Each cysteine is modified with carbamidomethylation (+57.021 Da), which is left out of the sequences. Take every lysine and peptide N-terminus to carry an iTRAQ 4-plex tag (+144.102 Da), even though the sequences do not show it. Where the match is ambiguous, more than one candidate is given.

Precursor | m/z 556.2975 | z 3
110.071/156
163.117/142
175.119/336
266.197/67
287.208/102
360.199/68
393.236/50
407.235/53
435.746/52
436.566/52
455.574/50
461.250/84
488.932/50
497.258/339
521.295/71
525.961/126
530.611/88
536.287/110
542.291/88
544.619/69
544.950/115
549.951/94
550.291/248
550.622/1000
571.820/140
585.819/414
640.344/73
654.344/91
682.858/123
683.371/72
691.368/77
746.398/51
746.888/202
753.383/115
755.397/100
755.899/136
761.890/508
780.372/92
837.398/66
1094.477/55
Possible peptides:
* KRPCGPGEHGQR, probability 99%
Calculated monoisotopic mass: 1665.8725 Da
Precursor mass error: -1.1 ppm
Share of listed intensity explained: 59%
Bonds covered: 8 of 11
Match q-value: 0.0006
Measured neutral mass: 1665.871 Da
Residues whose order the peaks leave open: K1-R2, P3-C4, P6-G7
Explained peaks:
110.071/156 <immonium H>
163.117/142 <none>
175.119/336 <y1>
266.197/67 <none>
287.208/102 <b2 2+>
360.199/68 <y3>
393.236/50 <none>
407.235/53 <b4-NH3 2+>
435.746/52 <b5-NH3 2+>
436.566/52 <none>
455.574/50 <none>
461.250/84 <none>
488.932/50 <none>
497.258/339 <y4>
521.295/71 <b7 2+>
525.961/126 <none>
530.611/88 <none>
536.287/110 <none>
542.291/88 <none>
544.619/69 <none>
544.950/115 <none>
549.951/94 <none>
550.291/248 <precursor-H2O 3+>
550.622/1000 <precursor-NH3 3+>
571.820/140 <none>
585.819/414 <b8 2+>
640.344/73 <none>
654.344/91 <b9 2+>
682.858/123 <b10 2+>
683.371/72 <none>
691.368/77 <none>
746.398/51 <none>
746.888/202 <b11 2+>
753.383/115 <none>
755.397/100 <none>
755.899/136 <none>
761.890/508 <none>
780.372/92 <y7>
837.398/66 <y8>
1094.477/55 <y10>

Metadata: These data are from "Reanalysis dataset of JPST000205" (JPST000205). The sample material stems from Homo sapiens. Conditions of this sample: strain: HCT116; material: cells; health: colorectal cancer; itraq mix: metastatic clone (116, 117) vs non-metastatic parent clone (114, 115). The proteins had been digested by trypsin. Mass spectrometer used: LTQ Orbitrap Velos.